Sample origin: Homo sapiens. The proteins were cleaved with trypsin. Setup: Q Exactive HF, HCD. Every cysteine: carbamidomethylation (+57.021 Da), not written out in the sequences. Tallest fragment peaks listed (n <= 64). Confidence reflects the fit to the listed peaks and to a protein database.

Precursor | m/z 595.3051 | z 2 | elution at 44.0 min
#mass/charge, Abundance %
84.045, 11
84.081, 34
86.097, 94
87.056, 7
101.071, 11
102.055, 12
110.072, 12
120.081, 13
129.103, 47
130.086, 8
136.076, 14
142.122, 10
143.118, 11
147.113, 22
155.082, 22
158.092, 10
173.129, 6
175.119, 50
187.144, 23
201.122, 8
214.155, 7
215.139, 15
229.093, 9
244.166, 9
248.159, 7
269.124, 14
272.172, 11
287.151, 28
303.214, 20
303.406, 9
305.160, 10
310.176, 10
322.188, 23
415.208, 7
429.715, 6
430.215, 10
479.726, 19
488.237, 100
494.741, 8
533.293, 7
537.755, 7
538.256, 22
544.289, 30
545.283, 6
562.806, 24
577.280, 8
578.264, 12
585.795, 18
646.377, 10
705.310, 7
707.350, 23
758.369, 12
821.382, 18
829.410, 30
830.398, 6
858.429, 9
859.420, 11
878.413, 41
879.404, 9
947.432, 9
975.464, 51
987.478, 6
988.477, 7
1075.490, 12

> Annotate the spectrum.
* 175.119 = y1
* 272.172 = y2
* 544.289 = y5
* 707.350 = y6
* 821.382 = y7
* 878.413 = y8
* 975.464 = y9
* 488.237 = y9^2
* 215.139 = b2
* 158.092 = y1-NH3
* 479.726 = y9-NH3^2
* 187.144 = a2
* 155.082 = PG internal
* 269.124 = PGN internal
* 86.097 = immonium L/I
* 87.056 = immonium N
* 136.076 = immonium Y

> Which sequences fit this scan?
1. ITPGNYGNTPR	99%

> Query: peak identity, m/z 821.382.
The ion y7 gives the peak at m/z 821.382; it corresponds to the last 7 residues (NYGNTPR), charge 1+.